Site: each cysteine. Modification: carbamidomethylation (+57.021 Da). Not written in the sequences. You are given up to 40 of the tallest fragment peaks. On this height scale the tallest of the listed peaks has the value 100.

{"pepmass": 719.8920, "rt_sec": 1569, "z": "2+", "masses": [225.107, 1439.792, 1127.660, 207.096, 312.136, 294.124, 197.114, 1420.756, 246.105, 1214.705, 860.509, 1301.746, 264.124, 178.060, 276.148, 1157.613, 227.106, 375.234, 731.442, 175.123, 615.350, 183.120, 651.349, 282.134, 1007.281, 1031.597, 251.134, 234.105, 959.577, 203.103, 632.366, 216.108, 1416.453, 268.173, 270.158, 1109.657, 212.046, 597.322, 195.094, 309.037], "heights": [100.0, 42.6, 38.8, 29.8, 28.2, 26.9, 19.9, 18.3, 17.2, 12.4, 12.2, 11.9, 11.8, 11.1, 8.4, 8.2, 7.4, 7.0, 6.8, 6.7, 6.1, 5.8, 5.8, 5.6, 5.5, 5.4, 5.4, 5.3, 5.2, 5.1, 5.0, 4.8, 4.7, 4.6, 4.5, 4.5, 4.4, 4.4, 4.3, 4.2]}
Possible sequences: {"HSSPAVEVKETVR": 0.99}
Elemental formula: C61H103N19O21
Precursor mass error: +8.2 ppm
Share of listed intensity explained: 63%
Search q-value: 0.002
Neutral mass: 1437.769 Da
Matched peaks: 175.123 (y1), 197.114 (a2), 207.096 (b2-H2O), 225.107 (b2), 268.173 (int(PAV)), 294.124 (b3-H2O), 312.136 (b3), 375.234 (y3), 615.350 (y5-NH3), 632.366 (y5), 651.349 (y12^2+), 731.442 (y6), 860.509 (y7), 959.577 (y8), 1109.657 (y10-H2O), 1127.660 (y10), 1214.705 (y11), 1301.746 (y12)

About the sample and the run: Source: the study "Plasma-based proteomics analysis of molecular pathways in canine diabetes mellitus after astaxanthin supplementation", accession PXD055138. Species sampled: Canis lupus familiaris. Plasma protein clean-up, urea solubilisation, DTT reduction, iodoacetamide alkylation, tryptic digestion; nano-LC (Ultimate 3000, C18) with positive-mode MS/MS on a Bruker Q-TOF compact; MaxQuant label-free quantification. Sample details: material: blood plasma (pooled within group); health: diabetes mellitus; time: day 0; method: nano-LC C18, positive mode, Q-TOF compact, label-free. Digestion of the proteins employed trypsin.